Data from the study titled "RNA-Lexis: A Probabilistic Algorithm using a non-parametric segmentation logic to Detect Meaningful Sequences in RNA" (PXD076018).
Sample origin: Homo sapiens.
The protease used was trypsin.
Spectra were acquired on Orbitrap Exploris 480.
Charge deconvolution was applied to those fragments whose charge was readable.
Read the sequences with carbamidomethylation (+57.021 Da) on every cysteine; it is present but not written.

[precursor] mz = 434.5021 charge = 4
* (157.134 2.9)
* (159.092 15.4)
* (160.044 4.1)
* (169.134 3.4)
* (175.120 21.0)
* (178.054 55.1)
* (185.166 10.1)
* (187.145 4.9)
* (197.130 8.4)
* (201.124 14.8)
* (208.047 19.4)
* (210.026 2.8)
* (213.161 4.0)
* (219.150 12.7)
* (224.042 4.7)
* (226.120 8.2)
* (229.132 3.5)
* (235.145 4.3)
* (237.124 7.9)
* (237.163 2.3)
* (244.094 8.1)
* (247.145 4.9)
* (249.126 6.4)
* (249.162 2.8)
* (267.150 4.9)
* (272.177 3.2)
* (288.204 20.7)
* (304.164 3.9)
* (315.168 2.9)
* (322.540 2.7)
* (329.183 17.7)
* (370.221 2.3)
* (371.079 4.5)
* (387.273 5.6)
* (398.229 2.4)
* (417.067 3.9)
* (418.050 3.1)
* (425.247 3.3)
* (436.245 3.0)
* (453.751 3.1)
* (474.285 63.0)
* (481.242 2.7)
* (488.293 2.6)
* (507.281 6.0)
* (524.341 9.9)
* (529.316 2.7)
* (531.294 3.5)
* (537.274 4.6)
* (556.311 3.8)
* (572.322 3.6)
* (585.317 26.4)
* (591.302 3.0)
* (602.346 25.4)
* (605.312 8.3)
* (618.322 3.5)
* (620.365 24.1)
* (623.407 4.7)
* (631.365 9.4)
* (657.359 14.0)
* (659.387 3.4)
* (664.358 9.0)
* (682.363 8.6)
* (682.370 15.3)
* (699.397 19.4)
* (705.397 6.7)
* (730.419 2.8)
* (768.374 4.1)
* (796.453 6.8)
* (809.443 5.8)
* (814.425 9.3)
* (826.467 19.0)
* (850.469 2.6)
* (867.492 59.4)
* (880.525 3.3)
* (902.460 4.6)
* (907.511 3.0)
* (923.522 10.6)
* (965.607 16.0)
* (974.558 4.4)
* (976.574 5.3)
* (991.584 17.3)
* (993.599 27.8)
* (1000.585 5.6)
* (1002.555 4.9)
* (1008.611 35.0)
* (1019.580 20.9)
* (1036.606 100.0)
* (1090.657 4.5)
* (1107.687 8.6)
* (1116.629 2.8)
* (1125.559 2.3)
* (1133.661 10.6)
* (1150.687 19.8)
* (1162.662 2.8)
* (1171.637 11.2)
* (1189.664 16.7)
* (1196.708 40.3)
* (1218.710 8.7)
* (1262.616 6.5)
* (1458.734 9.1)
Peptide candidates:
1. K[Carbamyl]QKQNRPIPQWIR (prob. 45%)
2. KQK[Carbamyl]QNRPIPQWIR (prob. 35%)
3. [Carbamyl]-KQKQNRPIPQWIR (prob. 5%)
The fragments leave the site open.
Neutral mass: 1733.979 Da
Marked peaks for the leading candidate:
159.092  W immonium
175.120  y1
229.132  y3-NH3^2
288.204  y2
398.229  y6-NH3^2
453.751  b7-NH3^2
474.285  y3
585.317  y4-NH3
602.346  y4
631.365  b10^2
682.370  y5-NH3
699.397  y5
809.443  b6-NH3
826.467  b6
923.522  b7
1008.611  a8
1019.580  b8-NH3
1036.606  b8
1116.629  b9-NH3
1133.661  b9
1162.662  y9-NH3